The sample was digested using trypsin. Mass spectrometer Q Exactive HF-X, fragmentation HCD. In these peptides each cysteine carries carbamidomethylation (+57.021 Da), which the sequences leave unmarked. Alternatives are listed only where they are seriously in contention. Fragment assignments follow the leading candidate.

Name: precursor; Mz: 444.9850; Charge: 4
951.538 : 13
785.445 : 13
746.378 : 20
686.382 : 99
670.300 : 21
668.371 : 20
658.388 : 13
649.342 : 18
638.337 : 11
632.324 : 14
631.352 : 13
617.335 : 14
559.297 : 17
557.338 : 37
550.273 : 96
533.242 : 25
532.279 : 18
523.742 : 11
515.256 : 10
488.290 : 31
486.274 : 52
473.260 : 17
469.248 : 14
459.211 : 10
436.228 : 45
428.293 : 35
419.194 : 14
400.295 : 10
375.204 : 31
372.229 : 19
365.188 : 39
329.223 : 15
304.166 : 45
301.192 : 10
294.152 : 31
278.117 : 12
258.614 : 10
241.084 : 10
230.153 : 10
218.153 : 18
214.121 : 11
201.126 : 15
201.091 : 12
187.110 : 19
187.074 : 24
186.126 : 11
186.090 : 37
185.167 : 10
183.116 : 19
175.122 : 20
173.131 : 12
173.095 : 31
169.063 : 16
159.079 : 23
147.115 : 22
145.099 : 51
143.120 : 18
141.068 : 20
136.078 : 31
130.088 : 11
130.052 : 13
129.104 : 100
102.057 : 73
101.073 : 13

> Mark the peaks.
y1+ (147.115), y2+ (218.153), y5+ (532.279), y6+ (631.352), y7+ (746.378), y9++ (473.260), y12++ (638.337), y16+++ (559.297), b2+ (173.095), y1-H2O+ (129.104), y1-NH3+ (130.088), y2-NH3+ (201.126), y5-NH3+ (515.256), a2+ (145.099), imm(E) (102.057)

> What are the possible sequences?
TAETVKSDAKDVANEAK - 99%
Apparently also in the isolation window: KVTVEEVNAAM(+15.99)K (3+), giving y2+ (294.152), b3+ (329.223), y3+ (365.188), b4+ (428.293), y4+ (436.228), y5+ (550.273), b5+ (557.338), y6+ (649.342), b6+ (686.382)